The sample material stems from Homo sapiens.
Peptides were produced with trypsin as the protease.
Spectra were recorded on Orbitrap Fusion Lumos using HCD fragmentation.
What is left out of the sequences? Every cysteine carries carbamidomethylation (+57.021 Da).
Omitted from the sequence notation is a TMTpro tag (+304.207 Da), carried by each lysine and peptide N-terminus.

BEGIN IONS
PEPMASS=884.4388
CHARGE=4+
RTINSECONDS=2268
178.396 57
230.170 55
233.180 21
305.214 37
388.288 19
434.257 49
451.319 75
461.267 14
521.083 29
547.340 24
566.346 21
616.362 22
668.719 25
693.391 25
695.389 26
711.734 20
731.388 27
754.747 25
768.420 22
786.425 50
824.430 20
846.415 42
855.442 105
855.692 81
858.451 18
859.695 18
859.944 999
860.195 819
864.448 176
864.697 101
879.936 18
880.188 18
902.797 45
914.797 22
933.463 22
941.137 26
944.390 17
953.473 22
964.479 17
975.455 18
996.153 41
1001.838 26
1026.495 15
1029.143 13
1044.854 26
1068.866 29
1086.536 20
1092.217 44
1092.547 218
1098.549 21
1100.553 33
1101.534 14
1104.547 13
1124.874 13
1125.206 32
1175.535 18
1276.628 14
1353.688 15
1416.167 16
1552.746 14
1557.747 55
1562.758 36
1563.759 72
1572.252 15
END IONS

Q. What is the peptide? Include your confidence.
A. {"EIS[Phospho]DDEAEEEKGEKEEEDK": "near certain"}

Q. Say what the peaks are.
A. intact tag at 305.214, b1+ at 434.257, y1+ at 451.319, b2+ at 547.340, y2+ at 566.346, b3-H3PO4+ at 616.362, y9+++ at 668.719, y6++ at 693.391, y3+ at 695.389, y10+++ at 711.734, b4-H3PO4+ at 731.388, y11+++ at 754.747, y8++ at 786.425, y4+ at 824.430, b5-H3PO4+ at 846.415, precursor-H3PO4++++ at 859.944, precursor-H3PO4++++ M+1 at 860.195, y14+++ at 864.448, precursor-H2O++++ at 879.936, precursor-NH3++++ at 880.188, y15+++ at 902.797, b11-H3PO4++ at 933.463, y16+++ at 941.137, b5+ at 944.390, y5+ at 953.473, b6-H3PO4+ at 975.455, b13-H3PO4++ at 1026.495, b8-H3PO4+ at 1175.535, y15++ at 1353.688

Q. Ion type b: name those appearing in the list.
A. b1, b2 and b5.

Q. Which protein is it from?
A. Heat shock protein HSP 90-beta (HSP90AB1, P08238), residues 224 to 242; the same sequence is also encoded elsewhere (other genes: 1).

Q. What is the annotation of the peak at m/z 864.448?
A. m/z 864.448 is due to y14+++, that is, the last 14 residues (EAEEEKGEKEEEDK), charge 3+.

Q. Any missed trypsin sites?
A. 2 missed, following K11 and K14.